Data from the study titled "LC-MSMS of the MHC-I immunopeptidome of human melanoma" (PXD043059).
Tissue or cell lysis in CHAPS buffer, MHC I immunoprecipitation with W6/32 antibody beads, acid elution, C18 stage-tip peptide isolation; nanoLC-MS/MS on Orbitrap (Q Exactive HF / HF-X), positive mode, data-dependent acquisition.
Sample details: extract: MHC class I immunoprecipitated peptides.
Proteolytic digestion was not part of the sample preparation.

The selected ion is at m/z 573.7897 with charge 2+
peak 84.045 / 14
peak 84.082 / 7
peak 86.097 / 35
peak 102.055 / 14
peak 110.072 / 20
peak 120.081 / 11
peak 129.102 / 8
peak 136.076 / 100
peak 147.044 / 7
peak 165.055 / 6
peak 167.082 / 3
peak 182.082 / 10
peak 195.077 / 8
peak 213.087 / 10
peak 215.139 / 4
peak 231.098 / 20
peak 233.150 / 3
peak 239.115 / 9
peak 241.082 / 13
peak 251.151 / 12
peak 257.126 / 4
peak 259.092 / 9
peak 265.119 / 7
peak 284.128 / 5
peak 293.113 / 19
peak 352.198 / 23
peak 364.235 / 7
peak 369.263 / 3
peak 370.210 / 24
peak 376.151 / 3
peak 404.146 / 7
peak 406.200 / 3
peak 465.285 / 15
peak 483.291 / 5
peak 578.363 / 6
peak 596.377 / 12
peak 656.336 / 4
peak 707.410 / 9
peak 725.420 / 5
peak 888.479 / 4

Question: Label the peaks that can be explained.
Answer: 84.045 imm E-18, 86.097 imm L/I, 102.055 a(1), 110.072 imm H, 136.076 imm Y, 215.139 y(2)-18, 231.098 a(2), 233.150 y(2), 239.115 internal-HT, 241.082 b(2)-18, 251.151 internal-LH, 259.092 b(2), 265.119 internal-EY-28, 293.113 internal-EY, 352.198 y(3)-18, 364.235 internal-LLH, 370.210 y(3), 404.146 b(3)-18, 406.200 internal-YEL, 465.285 y(4)-18, 483.291 y(4), 578.363 y(5)-18, 596.377 y(5), 707.410 y(6)-18, 725.420 y(6), 888.479 y(7)

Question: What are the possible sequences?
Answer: EEYELLHTL
Confidence: 0.99

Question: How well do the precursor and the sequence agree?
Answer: The m/z should be 573.7875 in theory, so the error is +3.8 ppm.

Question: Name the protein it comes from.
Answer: Phospholipid-transporting ATPase IG (ATP11C, Q8NB49), residues 533 to 541.

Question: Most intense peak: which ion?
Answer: You are looking at imm Y at m/z 136.076, which corresponds to the immonium ion of tyrosine.